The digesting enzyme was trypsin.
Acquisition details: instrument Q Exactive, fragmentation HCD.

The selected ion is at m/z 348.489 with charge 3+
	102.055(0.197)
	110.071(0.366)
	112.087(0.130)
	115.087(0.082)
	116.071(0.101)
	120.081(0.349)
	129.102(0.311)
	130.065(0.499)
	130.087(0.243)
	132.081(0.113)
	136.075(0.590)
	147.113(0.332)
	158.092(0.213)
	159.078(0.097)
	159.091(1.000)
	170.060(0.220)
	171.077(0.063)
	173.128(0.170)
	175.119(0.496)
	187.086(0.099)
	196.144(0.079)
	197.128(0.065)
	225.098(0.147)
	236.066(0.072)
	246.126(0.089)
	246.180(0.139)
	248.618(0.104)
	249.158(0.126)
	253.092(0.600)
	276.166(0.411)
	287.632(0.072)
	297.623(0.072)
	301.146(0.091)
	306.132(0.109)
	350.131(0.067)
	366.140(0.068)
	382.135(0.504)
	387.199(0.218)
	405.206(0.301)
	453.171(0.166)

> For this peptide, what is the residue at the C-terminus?
Arginine, written R.

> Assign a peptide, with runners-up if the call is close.
DHEAWETR
ID confidence: 99%

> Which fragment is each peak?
{"immonium W": 159.09, "b(2)": 253.09, "b(3)": 382.14, "y(1)": 175.12, "y(2)": 276.17, "immonium H": 110.07, "y(3)": 405.21, "y(3)-H2O": 387.20, "y(1)-NH3": 158.09, "immonium E": 102.06, "b(4)": 453.17, "a(2)": 225.10, "immonium R-NH3": 112.09, "y(4)-NH3^2+": 287.63}

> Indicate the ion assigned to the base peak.
m/z 159.091 = immonium W; the immonium ion of tryptophan.

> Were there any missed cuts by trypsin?
No.